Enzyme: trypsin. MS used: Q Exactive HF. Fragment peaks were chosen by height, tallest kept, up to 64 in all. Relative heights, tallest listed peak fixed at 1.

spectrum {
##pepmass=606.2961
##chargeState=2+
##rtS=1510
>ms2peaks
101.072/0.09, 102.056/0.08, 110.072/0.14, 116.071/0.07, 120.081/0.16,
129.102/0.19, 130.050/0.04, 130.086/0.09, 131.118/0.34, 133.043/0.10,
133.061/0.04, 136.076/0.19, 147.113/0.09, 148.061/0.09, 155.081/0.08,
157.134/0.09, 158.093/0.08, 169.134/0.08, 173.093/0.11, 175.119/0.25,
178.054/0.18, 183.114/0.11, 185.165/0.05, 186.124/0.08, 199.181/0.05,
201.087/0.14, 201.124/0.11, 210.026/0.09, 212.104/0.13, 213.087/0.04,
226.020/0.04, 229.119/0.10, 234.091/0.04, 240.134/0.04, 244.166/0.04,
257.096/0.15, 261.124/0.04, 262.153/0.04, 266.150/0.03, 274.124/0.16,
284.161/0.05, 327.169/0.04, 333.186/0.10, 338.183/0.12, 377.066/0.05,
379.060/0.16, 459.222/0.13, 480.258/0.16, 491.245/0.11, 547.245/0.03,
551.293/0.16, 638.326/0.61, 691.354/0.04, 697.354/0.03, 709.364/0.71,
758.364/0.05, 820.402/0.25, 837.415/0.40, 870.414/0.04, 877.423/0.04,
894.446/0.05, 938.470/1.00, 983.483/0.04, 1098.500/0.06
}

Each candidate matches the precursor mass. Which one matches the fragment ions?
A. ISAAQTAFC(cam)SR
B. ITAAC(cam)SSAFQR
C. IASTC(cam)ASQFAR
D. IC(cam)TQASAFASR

D, that is, IC(cam)TQASAFASR.

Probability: 99%
Fragment assignments: immonium Q at 101.072, immonium F at 120.081, immonium C(cam) at 133.043, y1-NH3 at 158.093, y1 at 175.119, y2 at 262.153, b2 at 274.124, y3 at 333.186, y4 at 480.258, y5 at 551.293, y6 at 638.326, y7-H2O at 691.354, y7 at 709.364, y8-NH3 at 820.402, y8 at 837.415, y9 at 938.470, y10 at 1098.500